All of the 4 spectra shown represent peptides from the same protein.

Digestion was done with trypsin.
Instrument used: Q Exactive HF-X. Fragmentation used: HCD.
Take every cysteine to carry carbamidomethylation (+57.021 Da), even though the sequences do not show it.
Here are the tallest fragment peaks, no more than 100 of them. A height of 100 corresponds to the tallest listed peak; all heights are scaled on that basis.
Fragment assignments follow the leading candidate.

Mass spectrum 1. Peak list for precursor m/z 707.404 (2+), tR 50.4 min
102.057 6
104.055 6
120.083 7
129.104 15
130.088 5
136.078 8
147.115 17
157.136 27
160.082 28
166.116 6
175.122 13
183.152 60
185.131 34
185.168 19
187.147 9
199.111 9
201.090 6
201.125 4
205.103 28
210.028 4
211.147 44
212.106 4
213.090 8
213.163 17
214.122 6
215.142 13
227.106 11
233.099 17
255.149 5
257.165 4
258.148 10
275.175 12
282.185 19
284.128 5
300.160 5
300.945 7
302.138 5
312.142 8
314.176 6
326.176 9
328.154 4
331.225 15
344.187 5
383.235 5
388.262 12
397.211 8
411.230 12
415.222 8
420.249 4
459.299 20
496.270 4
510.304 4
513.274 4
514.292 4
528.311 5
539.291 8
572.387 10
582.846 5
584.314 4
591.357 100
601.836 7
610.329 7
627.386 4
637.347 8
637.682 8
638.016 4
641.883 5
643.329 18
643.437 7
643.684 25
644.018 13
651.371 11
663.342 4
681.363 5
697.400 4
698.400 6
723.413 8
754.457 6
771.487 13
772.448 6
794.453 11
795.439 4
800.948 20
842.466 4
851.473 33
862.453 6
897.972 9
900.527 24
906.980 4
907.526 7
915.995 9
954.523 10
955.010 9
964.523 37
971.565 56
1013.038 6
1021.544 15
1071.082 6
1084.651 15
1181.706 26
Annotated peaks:
mz,ion
147.115,y1
275.175,y2
388.262,y3
459.299,y4
572.387,y5
771.487,y7
900.527,y8
971.565,y9
1084.651,y10
1181.706,y11
591.357,y11(2+)
641.883,y12(2+)
233.099,b2
129.104,y1-H2O
130.088,y1-NH3
257.165,y2-H2O
258.148,y2-NH3
754.457,y7-NH3
582.846,y11-NH3(2+)
312.142,b3-H2O
496.270,b5-H2O
205.103,a2
698.400,precursor-H2O(2+)
282.185,PLA internal
314.176,LAE internal
383.235,TPLA internal
411.230,PLAE internal
539.291,PLAEQ internal
610.329,PLAEQA internal
102.057,immonium E
104.055,immonium M
Best candidate: MTPLAEQALALQK
Certainty: 99%
Alternatives: nothing close

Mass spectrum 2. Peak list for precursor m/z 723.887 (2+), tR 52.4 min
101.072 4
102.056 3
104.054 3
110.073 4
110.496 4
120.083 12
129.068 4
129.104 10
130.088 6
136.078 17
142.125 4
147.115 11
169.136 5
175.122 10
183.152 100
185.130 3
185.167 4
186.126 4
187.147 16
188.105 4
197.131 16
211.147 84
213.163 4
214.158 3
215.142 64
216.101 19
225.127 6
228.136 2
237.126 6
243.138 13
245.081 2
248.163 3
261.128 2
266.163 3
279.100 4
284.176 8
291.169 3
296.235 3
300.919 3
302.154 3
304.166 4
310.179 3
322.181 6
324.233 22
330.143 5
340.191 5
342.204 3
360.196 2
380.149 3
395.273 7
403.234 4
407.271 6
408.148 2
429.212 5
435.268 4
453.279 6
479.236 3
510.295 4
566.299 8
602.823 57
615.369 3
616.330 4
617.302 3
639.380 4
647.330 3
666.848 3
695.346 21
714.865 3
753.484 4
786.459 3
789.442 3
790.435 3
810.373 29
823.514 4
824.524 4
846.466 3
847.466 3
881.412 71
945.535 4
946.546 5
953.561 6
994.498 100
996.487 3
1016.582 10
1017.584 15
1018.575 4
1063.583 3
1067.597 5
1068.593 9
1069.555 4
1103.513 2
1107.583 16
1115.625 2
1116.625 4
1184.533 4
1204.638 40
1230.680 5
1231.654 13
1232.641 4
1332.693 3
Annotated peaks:
mz,ion
175.122,y1
304.166,y2
403.234,y3
566.299,y4
695.346,y5
810.373,y6
881.412,y7
994.498,y8
1107.583,y9
1204.638,y10
602.823,y10(2+)
243.138,b2
340.191,b3
453.279,b4
225.127,b2-H2O
322.181,b3-H2O
435.268,b4-H2O
102.056,a1
215.142,a2
183.152,IP-CO internal
185.130,IA internal
211.147,IP internal
245.081,DE internal
324.233,IPI internal
395.273,PIIA internal
408.148,DEY internal
136.078,immonium Y
Best candidate: EIPIIADEYVER
Certainty: 99%
Alternatives: nothing close

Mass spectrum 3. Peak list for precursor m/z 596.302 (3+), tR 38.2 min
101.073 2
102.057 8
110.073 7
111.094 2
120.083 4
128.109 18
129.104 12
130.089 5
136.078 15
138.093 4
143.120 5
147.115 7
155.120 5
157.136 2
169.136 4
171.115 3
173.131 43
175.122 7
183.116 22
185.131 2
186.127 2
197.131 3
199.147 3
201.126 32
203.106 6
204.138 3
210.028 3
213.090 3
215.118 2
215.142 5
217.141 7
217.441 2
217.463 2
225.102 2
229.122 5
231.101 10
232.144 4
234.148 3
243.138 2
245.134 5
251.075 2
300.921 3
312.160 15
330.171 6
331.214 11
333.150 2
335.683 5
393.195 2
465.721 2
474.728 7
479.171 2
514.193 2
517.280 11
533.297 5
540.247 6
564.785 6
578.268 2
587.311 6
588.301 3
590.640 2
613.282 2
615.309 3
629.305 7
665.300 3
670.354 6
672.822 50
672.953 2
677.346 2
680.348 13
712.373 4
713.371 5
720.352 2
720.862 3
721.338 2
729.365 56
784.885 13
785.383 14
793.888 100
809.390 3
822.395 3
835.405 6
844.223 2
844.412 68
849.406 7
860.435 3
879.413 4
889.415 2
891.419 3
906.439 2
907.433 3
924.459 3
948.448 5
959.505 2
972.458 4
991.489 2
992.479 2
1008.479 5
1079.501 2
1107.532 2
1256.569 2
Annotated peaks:
mz,ion
175.122,y1
232.144,y2
331.214,y3
517.280,y5
680.348,y6
809.390,y7
972.458,y8
564.785,y9(2+)
629.305,y10(2+)
672.822,y11(2+)
729.365,y12(2+)
793.888,y13(2+)
844.412,y14(2+)
201.126,b2
330.171,b3
215.118,y2-NH3
784.885,y13-H2O(2+)
835.405,y14-H2O(2+)
183.116,b2-H2O
312.160,b3-H2O
173.131,a2
203.106,TE-CO internal
213.090,TE-H2O internal
215.142,EL-CO internal
229.122,EV internal
231.101,TE internal
243.138,EL internal
578.268,ERYE internal
102.057,immonium E
136.078,immonium Y
Best candidate: VTELSERYEYGEVGR
Certainty: 99%
Alternatives: nothing close
Probable co-eluting peptide: LMYDHGMIGR [z=2] - b2 245.134, y5 533.297, y6 670.354, y7 785.383, y8 948.448

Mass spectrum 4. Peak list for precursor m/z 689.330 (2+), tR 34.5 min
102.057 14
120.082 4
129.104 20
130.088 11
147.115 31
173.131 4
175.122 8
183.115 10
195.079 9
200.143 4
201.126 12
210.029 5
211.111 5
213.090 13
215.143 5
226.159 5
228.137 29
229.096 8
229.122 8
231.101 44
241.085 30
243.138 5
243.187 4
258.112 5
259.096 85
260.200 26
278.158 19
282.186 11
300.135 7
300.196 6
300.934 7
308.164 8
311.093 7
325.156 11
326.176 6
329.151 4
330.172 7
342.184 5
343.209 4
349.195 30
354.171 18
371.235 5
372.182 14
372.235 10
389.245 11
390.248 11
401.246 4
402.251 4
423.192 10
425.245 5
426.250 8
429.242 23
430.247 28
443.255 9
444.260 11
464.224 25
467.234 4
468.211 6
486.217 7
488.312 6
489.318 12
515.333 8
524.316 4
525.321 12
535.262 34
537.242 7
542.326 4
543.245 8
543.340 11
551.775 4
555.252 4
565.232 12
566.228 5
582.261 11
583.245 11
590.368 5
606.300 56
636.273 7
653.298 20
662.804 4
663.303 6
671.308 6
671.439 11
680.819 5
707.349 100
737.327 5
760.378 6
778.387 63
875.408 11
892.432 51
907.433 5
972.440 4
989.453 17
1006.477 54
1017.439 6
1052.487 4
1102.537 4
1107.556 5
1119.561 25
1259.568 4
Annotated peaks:
mz,ion
147.115,y1
278.158,y2
349.195,y3
464.224,y4
535.262,y5
606.300,y6
707.349,y7
778.387,y8
892.432,y9
1006.477,y10
1119.561,y11
259.096,b2
372.182,b3
671.308,b6
129.104,y1-H2O
130.088,y1-NH3
760.378,y8-H2O
875.408,y9-NH3
989.453,y10-NH3
1102.537,y11-NH3
551.775,y11-NH3(2+)
241.085,b2-H2O
354.171,b3-H2O
468.211,b4-H2O
582.261,b5-H2O
583.245,b5-NH3
653.298,b6-H2O
102.057,a1
231.101,a2
680.819,precursor-NH3(2+)
200.143,LN-CO internal
215.143,EL-CO internal
228.137,LN internal
229.096,NN internal
243.138,EL internal
258.112,AAD internal
300.135,NNA internal
329.151,AADA internal
342.184,LNN internal
Best candidate: EELNNATAADAMK
Certainty: 99%
Alternatives: nothing close

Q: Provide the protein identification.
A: Valine--tRNA ligase (valS, A0A291C1F8, Brochothrix thermosphacta).

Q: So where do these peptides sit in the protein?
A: EIPIIADEYVER (258-269), MTPLAEQALALQK (368-380), VTELSERYEYGEVGR (620-634), EELNNATAADAMK (714-726).

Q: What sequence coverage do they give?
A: 53 of the 879 residues, or 6%.